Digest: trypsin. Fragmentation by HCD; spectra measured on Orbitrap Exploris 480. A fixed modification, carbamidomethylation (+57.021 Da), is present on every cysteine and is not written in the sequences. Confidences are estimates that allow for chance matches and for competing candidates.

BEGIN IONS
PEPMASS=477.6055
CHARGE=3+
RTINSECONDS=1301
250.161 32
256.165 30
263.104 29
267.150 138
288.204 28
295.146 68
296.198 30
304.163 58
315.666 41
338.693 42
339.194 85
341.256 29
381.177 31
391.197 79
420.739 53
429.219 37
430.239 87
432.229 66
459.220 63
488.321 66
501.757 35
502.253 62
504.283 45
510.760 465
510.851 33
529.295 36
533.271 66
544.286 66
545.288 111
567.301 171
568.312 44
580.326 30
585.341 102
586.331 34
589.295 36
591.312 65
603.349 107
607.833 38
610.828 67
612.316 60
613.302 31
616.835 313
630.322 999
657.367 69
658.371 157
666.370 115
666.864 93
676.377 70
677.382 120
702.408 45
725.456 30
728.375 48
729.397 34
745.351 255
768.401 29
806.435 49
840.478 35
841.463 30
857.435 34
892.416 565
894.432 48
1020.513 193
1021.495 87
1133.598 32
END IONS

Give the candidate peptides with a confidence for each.
VVVLKFDPTQER
Chance of being right: 0.99

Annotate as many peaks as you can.
304.163 y2 | 533.271 y4 | 630.322 y5 | 315.666 y5++ | 745.351 y6 | 892.416 y7 | 1020.513 y8 | 510.760 y8++ | 1133.598 y9 | 567.301 y9++ | 616.835 y10++ | 666.370 y11++ | 612.316 y5-H2O | 613.302 y5-NH3 | 501.757 y8-H2O++ | 502.253 y8-NH3++ | 607.833 y10-H2O++ | 657.367 y11-H2O++ | 263.104 internal-FD | 341.256 internal-VLK | 391.197 internal-KFD | 488.321 internal-VLKF | 504.283 internal-LKFD

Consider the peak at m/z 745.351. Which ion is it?
The annotation at m/z 745.351 is y6, which stands for the last 6 residues (DPTQER), charge 1+.

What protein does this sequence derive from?
Small ribosomal subunit protein bS1 (BHS09_18710, A0A4Y6CGN8), residues 259 to 270.